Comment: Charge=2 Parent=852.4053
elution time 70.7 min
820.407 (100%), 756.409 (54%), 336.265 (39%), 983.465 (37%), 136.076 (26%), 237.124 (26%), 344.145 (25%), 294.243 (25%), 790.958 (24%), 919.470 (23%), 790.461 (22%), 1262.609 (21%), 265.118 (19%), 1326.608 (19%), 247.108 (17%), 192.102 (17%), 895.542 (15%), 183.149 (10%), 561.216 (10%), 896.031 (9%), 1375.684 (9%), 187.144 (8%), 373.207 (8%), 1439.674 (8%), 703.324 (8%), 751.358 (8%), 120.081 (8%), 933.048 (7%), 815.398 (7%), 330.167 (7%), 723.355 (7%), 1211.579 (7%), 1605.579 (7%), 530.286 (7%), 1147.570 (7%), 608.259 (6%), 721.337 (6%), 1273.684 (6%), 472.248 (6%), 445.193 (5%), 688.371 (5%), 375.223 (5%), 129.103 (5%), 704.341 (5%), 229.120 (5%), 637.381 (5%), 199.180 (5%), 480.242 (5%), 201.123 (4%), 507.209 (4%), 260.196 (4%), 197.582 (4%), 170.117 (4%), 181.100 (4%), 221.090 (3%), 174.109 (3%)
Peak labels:
y1-H2O 129.10
Imm-Y 136.08
a2 237.12
b2-H2O 247.11
y2 260.20
b2 265.12
int TLD 330.17
int LDD 344.15
int TLDD 445.19
int DDLY 507.21
int PMM(+15.99)NA 561.22
b5 608.26
b6-H2O 703.32
b6 721.34
y6 723.36
y7-CH4SO 756.41
y7 820.41
y8-CH4SO 919.47
y8 983.47
y10 1211.58
y11-CH4SO 1262.61
y11 1326.61
y12-CH4SO 1375.68
y12 1439.67
Best hit: YTLDDLYPMM(+15.99)NALK
Probability: 60%
Not ruled out: YTLDDLYPM(+15.99)MNALK, 40%
These differ only in where the modification sits.
Protein match: Lysine-specific demethylase 5B (KDM5B, Q9UGL1) | Position in protein: 736-749

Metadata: The biological source of the sample is Homo sapiens. The sample: strain: U2OS; treatment: hydroxyurea; time: 24 h; extract: His10-SUMO-2 conjugate purification (denaturing). The sample was digested using trypsin. Tandem mass spectra were obtained by HCD.